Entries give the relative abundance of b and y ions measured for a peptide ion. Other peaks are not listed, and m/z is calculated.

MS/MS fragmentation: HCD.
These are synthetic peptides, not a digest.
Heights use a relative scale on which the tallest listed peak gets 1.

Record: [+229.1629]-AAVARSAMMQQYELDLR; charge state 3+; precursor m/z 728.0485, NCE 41
175.119 (rel. int. 0.28) [y1], 288.203 (rel. int. 1.00) [y2], 301.207 (rel. int. 0.06) [b1],
349.729 (rel. int. 0.03) [b5++], 372.244 (rel. int. 0.07) [b2], 403.230 (rel. int. 0.02) [y3],
428.764 (rel. int. 0.01) [b7++], 471.313 (rel. int. 0.09) [b3], 494.284 (rel. int. 0.05) [b8++],
516.314 (rel. int. 0.04) [y4], 542.350 (rel. int. 0.04) [b4], 559.804 (rel. int. 0.07) [b9++],
623.833 (rel. int. 0.09) [b10++], 645.357 (rel. int. 0.02) [y5], 687.863 (rel. int. 0.15) [b11++],
769.394 (rel. int. 0.04) [b12++], 808.420 (rel. int. 0.04) [y6], 833.916 (rel. int. 0.08) [b13++],
890.458 (rel. int. 0.01) [b14++], 936.479 (rel. int. 0.03) [y7], 947.971 (rel. int. 0.03) [b15++],
1064.537 (rel. int. 0.02) [y8], 1118.601 (rel. int. 0.02) [b9], 1195.578 (rel. int. 0.02) [y9],
1484.687 (rel. int. 0.01) [y12]

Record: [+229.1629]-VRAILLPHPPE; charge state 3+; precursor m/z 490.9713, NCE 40
148.060 (rel. int. 0.02) [y1], 243.174 (rel. int. 0.05) [b2++], 245.113 (rel. int. 1.00) [y2],
278.692 (rel. int. 0.06) [b3++], 329.239 (rel. int. 0.02) [b1], 335.234 (rel. int. 0.10) [b4++],
342.166 (rel. int. 0.52) [y3], 391.776 (rel. int. 0.31) [b5++], 448.318 (rel. int. 0.63) [b6++],
485.340 (rel. int. 0.02) [b2], 496.845 (rel. int. 0.34) [b7++], 556.377 (rel. int. 0.02) [b3],
565.374 (rel. int. 0.05) [b8++], 669.461 (rel. int. 0.07) [b4], 782.545 (rel. int. 0.20) [b5],
895.629 (rel. int. 0.26) [b6], 992.682 (rel. int. 0.01) [b7]

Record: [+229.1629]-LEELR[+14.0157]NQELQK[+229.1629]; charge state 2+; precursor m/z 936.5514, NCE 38
343.254 (rel. int. 0.26) [b1], 376.276 (rel. int. 1.00) [y1], 472.297 (rel. int. 0.32) [b2],
504.334 (rel. int. 0.32) [y2], 601.339 (rel. int. 0.41) [b3], 617.418 (rel. int. 0.41) [y3],
628.346 (rel. int. 0.11) [b8++], 636.385 (rel. int. 0.60) [y8++], 700.907 (rel. int. 0.29) [y9++],
714.424 (rel. int. 0.18) [b4], 746.461 (rel. int. 0.17) [y4], 748.917 (rel. int. 0.10) [b10++],
874.520 (rel. int. 0.11) [y5], 884.540 (rel. int. 0.10) [b5], 988.562 (rel. int. 0.24) [y6],
1255.684 (rel. int. 0.24) [b8], 1271.763 (rel. int. 0.07) [y8], 1368.768 (rel. int. 0.07) [b9],
1400.806 (rel. int. 0.07) [y9], 1496.827 (rel. int. 0.11) [b10], 1529.849 (rel. int. 0.06) [y10]

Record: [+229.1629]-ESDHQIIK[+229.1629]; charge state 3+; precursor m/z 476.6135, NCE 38
245.184 (rel. int. 0.03) [y2++], 349.669 (rel. int. 0.22) [b4++], 376.276 (rel. int. 0.73) [y1],
413.698 (rel. int. 0.54) [b5++], 446.245 (rel. int. 0.04) [b2], 470.240 (rel. int. 0.04) [b6++],
489.360 (rel. int. 1.00) [y2], 561.272 (rel. int. 0.26) [b3], 602.444 (rel. int. 0.53) [y3],
698.331 (rel. int. 0.37) [b4], 730.502 (rel. int. 0.12) [y4], 826.389 (rel. int. 0.04) [b5]

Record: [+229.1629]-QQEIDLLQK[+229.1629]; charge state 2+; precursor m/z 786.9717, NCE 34
358.229 (rel. int. 0.77) [b1], 376.276 (rel. int. 0.73) [y1], 486.287 (rel. int. 0.32) [b2],
504.334 (rel. int. 0.55) [y2], 615.330 (rel. int. 0.62) [b3], 617.418 (rel. int. 0.36) [y3],
728.414 (rel. int. 0.24) [b4], 730.502 (rel. int. 0.64) [y4], 843.441 (rel. int. 1.00) [b5],
845.529 (rel. int. 0.29) [y5], 956.525 (rel. int. 0.34) [b6], 958.613 (rel. int. 0.17) [y6],
1069.609 (rel. int. 0.24) [b7], 1087.656 (rel. int. 0.11) [y7], 1197.668 (rel. int. 0.14) [b8],
1215.715 (rel. int. 0.16) [y8]